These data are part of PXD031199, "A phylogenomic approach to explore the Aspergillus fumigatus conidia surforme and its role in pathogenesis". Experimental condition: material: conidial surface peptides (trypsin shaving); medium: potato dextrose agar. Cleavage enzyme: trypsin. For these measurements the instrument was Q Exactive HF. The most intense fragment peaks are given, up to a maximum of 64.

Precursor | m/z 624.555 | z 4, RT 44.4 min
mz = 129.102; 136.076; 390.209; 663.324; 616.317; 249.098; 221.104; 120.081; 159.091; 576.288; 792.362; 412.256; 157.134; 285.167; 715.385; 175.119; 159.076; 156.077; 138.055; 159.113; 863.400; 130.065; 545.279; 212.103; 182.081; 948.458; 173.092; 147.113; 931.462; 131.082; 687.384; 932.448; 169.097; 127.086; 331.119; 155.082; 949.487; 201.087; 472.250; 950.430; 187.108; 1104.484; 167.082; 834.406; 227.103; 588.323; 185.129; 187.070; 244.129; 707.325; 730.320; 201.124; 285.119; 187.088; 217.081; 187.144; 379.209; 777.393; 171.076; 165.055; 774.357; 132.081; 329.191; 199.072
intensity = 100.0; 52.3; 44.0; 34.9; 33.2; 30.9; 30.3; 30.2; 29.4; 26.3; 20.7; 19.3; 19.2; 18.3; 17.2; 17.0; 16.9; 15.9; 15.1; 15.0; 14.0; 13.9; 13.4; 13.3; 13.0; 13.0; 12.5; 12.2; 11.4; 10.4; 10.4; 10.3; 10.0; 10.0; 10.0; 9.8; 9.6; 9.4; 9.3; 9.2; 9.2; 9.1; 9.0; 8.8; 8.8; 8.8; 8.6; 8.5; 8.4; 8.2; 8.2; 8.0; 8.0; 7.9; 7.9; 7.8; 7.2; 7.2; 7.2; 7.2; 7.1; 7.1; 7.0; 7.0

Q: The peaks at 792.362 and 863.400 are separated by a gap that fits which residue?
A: The gap comes to 71.038. The residue that fits is alanine (A), residue mass 71.037.

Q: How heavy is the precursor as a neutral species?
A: Multiplying (m/z − 1.00728) by 4 gives a neutral mass of 2494.191 Da.

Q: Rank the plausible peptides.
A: RQPYAVSEKAGEQTSAESWGTGR
ID confidence: 0.99

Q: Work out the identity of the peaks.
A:
- 136.076: imm Y
- 159.091: imm W
- 175.119: y1+
- 285.167: b2+
- 390.209: y4+
- 545.279: b4+
- 576.288: y5+
- 588.323: a5+
- 616.317: b5+
- 663.324: y6+
- 715.385: b6+
- 774.357: b22+++
- 792.362: y7+
- 863.400: y8+
- 931.462: b8+
- 950.430: y9+